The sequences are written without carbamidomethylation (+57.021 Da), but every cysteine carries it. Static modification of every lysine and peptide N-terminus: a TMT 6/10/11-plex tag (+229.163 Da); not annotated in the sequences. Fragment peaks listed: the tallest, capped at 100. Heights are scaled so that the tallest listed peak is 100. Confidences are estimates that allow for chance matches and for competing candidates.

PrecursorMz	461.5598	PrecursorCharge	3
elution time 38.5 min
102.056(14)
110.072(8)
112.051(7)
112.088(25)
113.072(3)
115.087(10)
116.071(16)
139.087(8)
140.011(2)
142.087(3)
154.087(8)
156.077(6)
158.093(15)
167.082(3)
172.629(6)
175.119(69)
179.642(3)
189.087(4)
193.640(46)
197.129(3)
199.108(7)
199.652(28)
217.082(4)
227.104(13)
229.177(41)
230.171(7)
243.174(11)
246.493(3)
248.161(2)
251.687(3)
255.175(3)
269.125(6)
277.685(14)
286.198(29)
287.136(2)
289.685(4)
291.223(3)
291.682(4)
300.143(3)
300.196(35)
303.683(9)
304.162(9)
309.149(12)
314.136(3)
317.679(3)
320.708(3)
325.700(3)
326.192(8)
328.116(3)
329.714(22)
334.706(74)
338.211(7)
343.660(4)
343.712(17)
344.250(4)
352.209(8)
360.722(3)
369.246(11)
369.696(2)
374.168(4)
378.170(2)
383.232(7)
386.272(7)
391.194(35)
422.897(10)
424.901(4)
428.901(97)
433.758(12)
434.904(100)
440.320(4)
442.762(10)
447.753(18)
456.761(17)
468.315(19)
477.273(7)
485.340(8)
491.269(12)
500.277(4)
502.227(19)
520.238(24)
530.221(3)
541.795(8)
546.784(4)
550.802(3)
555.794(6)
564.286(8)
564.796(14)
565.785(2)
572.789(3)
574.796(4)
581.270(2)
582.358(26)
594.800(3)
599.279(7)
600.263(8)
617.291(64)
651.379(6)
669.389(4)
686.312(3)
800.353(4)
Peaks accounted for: 175.119 = y1 +R, 304.162 = y2 +E, 391.194 = y3 +S, 520.238 = y4 +E, 617.291 = y5 +P, 309.149 = y5 2+, 386.272 = b1 +R, 193.640 = b1 2+, 485.340 = b2 +V, 243.174 = b2 2+, 300.196 = b3 2+ +N, 158.093 = y1-NH3, 287.136 = y2-NH3, 374.168 = y3-NH3, 502.227 = y4-H2O, 599.279 = y5-H2O, 600.263 = y5-NH3, 300.143 = y5-H2O 2+, 686.312 = y6-H3PO4, 343.660 = y6-H3PO4 2+, 800.353 = y7-H3PO4, 468.315 = b2-NH3, 582.358 = b3-NH3, 291.682 = b3-NH3 2+, 334.706 = b4-H3PO4 2+, 383.232 = b5-H3PO4 2+, 447.753 = b6-H3PO4 2+, 491.269 = b7-H3PO4 2+, 555.794 = b8-H3PO4 2+, 428.901 = p-H3PO4 3+, 189.087 = int. ES-CO, 199.108 = int. PE-CO, 217.082 = int. ES, 227.104 = int. PE, 314.136 = int. PES, 102.056 = imm E, 112.088 = imm R-NH3, 230.171 = whole tag
Candidate: RVNS(+79.97)PESER 0.99
Modifications: phosphorylation on S4
Formula: C50[13C]4H93N17[15N]O22P
Calculated monoisotopic mass: 1381.6554 Da
Intensity explained: 57%
Bonds covered: 8 of 8
Source protein: Tau-tubulin kinase 1 (Ttbk1, Q6PCN3)
Taxon: Mus musculus

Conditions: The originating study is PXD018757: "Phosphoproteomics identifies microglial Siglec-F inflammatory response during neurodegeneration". The material is from Mus musculus. Experimental condition: method: TMT labelled, phosphopeptide enrichment, LC-MS/MS. The peptides result from digestion with trypsin. Fragmentation used: HCD.